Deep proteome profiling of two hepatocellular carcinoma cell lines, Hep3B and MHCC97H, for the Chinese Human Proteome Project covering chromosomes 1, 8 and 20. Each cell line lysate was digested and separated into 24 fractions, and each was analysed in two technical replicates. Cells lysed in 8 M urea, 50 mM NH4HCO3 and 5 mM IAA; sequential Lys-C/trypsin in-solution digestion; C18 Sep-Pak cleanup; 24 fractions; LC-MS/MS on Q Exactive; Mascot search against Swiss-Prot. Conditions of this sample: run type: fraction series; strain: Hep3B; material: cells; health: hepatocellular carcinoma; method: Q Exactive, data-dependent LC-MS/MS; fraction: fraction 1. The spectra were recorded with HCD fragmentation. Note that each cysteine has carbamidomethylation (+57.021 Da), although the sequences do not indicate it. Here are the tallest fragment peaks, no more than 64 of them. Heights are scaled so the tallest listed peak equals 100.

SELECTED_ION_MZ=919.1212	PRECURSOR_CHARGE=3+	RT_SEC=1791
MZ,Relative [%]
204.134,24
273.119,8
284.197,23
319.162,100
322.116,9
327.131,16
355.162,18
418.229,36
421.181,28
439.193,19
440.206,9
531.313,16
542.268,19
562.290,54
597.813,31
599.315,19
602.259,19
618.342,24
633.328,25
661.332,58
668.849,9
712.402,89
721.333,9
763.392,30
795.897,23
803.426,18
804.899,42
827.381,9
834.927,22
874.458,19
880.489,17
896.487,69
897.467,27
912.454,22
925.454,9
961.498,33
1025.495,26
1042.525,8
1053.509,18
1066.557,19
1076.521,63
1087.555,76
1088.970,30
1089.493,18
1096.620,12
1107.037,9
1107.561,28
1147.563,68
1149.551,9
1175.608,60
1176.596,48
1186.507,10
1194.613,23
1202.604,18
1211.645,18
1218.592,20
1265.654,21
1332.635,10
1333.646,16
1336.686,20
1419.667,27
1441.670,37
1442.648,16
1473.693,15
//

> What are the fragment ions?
{"204.134": "y2 +GK", "319.162": "y3 +N[+0.9840]", "418.229": "y4 +V", "531.313": "y5 +L", "618.342": "y6 +S", "803.426": "y8 +NA", "874.458": "y9 +A", "961.498": "y10 +S", "1076.521": "y11 +D", "1147.563": "y12 +A", "1218.592": "y13 +A", "1332.635": "y14 +N", "1419.667": "y15 +S", "599.315": "b6", "712.402": "b7 +L", "880.489": "b9 +PA", "1066.557": "b11 +AD", "562.290": "b12++ +G", "1194.613": "b13 +A", "597.813": "b13++", "1265.654": "b14 +A", "633.328": "b14++", "1336.686": "b15 +A", "668.849": "b15++", "804.899": "b18++ +SNA", "1473.693": "y16-NH3", "1176.596": "b13-H2O", "795.897": "b18-H2O++", "1025.495": "b23-NH3++", "273.119": "int. ASN", "355.162": "int. PAAD", "1333.646": "y14 13C"}

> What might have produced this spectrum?
KGDGLQLPAADGAAASNAADSANASLVN[+0.9840]GK
How sure: high